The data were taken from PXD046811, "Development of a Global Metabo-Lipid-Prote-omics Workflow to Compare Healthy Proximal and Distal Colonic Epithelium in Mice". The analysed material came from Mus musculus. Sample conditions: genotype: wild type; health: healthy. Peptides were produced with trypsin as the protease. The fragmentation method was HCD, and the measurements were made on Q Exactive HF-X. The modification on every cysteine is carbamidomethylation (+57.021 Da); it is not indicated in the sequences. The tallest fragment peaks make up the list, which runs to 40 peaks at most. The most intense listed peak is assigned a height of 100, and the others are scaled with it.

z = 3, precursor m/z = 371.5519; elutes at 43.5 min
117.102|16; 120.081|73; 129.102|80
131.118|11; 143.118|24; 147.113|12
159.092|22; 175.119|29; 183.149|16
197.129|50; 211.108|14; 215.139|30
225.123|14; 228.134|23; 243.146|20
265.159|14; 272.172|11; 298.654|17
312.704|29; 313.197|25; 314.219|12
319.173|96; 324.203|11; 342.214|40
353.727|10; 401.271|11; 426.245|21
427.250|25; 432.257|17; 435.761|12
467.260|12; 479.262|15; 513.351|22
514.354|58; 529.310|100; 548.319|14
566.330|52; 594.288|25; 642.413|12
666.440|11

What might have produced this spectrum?
ELGGKVPISGR
Confidence: 0.99

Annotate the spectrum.
175.12 = y1; 319.17 = y3; 432.26 = y4; 529.31 = y5; 265.16 = y5²⁺; 435.76 = y9²⁺; 427.25 = y9-NH3²⁺; 225.12 = b2-H2O; 467.26 = b5-H2O; 566.33 = b6-H2O; 215.14 = a2; 228.13 = int(LGG); 243.15 = int(GGK); 342.21 = int(GGKV)